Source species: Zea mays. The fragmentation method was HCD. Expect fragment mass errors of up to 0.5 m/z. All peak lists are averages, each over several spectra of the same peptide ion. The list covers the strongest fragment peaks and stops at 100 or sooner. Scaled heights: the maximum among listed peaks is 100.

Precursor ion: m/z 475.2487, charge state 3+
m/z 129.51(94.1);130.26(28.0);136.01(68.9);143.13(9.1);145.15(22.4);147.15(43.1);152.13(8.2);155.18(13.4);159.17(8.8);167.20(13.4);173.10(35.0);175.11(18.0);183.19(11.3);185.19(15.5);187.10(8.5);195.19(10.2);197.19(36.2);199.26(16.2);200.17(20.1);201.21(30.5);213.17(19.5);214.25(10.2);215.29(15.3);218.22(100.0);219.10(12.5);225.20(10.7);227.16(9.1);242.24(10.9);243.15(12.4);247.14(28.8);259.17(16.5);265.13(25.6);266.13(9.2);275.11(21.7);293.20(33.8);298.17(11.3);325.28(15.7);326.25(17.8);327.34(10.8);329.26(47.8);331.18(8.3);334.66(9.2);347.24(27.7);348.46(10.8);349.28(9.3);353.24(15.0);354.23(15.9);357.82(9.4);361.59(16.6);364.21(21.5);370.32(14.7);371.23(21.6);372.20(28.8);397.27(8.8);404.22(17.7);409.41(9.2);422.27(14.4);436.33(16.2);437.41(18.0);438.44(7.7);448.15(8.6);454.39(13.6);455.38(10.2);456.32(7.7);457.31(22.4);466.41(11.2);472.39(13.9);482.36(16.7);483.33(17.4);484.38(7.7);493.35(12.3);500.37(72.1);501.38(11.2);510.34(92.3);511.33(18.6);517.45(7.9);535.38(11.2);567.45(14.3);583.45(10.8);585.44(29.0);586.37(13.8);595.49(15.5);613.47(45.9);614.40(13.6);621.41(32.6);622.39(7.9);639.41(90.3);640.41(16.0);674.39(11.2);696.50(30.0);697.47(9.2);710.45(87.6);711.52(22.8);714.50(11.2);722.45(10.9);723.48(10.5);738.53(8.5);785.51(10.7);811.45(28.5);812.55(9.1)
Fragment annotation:
m/z 147.15: y1 +K
m/z 218.22: y2 +A
m/z 347.24: y3 +E
m/z 510.34: y4 +Y
m/z 639.41: y5 +E
m/z 710.45: y6 +A
m/z 811.45: y7 +T
m/z 242.24: b2 +KI
m/z 371.23: b3 +E
m/z 500.37: b4 +E
m/z 613.47: b5 +L
m/z 714.50: b6 +T
m/z 357.82: b6++
m/z 785.51: b7 +A
m/z 200.17: y2-H2O
m/z 201.21: y2-NH3
m/z 493.35: y4-NH3
m/z 225.20: b2-NH3
m/z 354.23: b3-NH3
m/z 482.36: b4-H2O
m/z 483.33: b4-NH3
m/z 136.01: imm(Y)
m/z 484.38: b4-NH3 M+1
m/z 501.38: b4 M+1
m/z 511.33: y4 M+1
m/z 614.40: b5 M+1
m/z 640.41: y5 M+1
m/z 711.52: y6 M+1
m/z 812.55: y7 M+1
Candidate sequences:
  KIEELTAEYEAK 0.99
Mods: none; Elemental formula: C63H102N14O23; Theoretical neutral mass: 1422.7242 Da; Matched intensity: 44%; Order not shown by the fragments: K1-I2